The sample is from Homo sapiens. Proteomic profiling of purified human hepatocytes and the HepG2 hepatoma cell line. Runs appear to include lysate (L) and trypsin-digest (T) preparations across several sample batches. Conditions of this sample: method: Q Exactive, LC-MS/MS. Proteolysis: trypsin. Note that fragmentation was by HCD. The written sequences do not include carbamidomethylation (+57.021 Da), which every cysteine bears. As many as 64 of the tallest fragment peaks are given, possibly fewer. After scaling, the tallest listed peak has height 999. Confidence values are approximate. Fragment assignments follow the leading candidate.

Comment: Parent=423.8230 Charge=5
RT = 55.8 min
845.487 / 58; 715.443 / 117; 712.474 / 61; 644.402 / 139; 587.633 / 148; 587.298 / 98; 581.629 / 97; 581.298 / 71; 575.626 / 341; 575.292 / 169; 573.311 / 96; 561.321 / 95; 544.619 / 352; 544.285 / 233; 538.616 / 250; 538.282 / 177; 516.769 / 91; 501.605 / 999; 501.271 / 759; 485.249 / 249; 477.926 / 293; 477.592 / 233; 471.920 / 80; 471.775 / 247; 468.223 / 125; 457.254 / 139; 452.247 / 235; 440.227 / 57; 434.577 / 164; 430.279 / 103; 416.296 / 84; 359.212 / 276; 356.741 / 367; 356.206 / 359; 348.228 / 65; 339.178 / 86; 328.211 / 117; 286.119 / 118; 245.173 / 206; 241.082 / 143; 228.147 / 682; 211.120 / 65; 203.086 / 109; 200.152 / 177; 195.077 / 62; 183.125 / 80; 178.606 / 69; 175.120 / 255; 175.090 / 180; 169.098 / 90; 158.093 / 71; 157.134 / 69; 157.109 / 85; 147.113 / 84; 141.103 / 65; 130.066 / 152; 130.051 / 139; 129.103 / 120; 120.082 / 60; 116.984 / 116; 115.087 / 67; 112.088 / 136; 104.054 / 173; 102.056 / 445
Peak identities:
175.120,y1 +R
430.279,y4 +AAL
561.321,y5 +M
359.212,y6^2 +R
452.247,y8^2 +AD
516.769,y9^2 +E
573.311,y10^2 +L
434.577,y11^3 +R
477.592,y12^3 +E
501.271,y13^3 +A
544.285,y14^3 +E
587.298,y15^3 +E
228.147,b2 +RA
356.206,b3 +Q
178.606,b3^2
485.249,b4 +E
157.109,y1-18
158.093,y1-17
211.120,b2-17
339.178,b3-17
468.223,b4-17
200.152,a2
328.211,a3
457.254,a4
175.090,internal-MA-28
203.086,internal-MA
102.056,immonium E
104.054,immonium M
112.088,immonium R-17
477.926,y12^3+i
501.605,y13^3+i
544.619,y14^3+i
587.633,y15^3+i
Likeliest peptide: RAQEEAERLEADRMAALR - 0.99
Modified residues: none
Formula: C85H147N31O30S
Theoretical neutral mass: 2114.0651 Da
Precursor error: +6.4 ppm
Explained intensity: 66%
Backbone bonds with an ion: 13 of 17
Source protein: Ezrin (EZR, P15311)
Location: 381-398
Taxon: Homo sapiens
Residues whose order the peaks leave open: R1-A2, A11-D12, A15-L17